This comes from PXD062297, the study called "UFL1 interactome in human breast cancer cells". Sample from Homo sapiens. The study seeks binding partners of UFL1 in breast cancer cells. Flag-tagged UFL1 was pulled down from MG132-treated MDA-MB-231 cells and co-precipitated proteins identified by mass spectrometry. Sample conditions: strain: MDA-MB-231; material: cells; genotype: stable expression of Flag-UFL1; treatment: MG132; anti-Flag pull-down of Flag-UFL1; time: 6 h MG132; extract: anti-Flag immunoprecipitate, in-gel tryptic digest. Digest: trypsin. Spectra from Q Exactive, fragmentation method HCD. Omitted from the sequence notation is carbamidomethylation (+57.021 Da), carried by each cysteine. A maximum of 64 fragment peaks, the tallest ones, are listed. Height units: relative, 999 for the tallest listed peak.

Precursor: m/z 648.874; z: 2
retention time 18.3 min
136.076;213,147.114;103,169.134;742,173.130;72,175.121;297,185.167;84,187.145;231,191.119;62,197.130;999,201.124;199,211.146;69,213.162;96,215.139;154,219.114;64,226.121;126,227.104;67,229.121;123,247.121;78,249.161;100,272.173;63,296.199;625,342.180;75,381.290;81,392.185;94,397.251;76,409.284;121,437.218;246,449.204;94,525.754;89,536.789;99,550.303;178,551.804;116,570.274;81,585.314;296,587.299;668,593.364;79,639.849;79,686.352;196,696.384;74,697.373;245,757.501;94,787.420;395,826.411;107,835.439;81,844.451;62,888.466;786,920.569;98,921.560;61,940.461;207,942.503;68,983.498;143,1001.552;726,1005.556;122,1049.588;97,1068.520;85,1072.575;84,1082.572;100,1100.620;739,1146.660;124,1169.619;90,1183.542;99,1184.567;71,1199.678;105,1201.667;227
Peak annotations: {"a2": 169.134, "int TV-CO": 173.130, "y1": 175.121, "int VL-CO": 185.167, "int LT-CO": 187.145, "b2": 197.130, "int TV": 201.124, "int VL": 213.162, "int LT": 215.139, "b3": 296.199, "y3-NH3": 342.180, "a4": 381.290, "b4": 409.284, "y5-NH3": 570.274, "y5": 587.299, "b6-H2O": 593.364, "y7": 787.420, "y8": 888.466, "y9": 1001.552, "y10": 1100.620}
Proposed sequence: PVVLTTVPMPSR
Confidence: 0.99
Other contenders: none found
Mods: none
Theoretical neutral mass: 1295.7271 Da
Explained intensity: 59%
Bonds covered: 6 of 11
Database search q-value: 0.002
Protein's organism: Homo sapiens
Observed mass: 1295.733 Da
Stretches of unproven order: P1-V2, T6-V7, P8-S11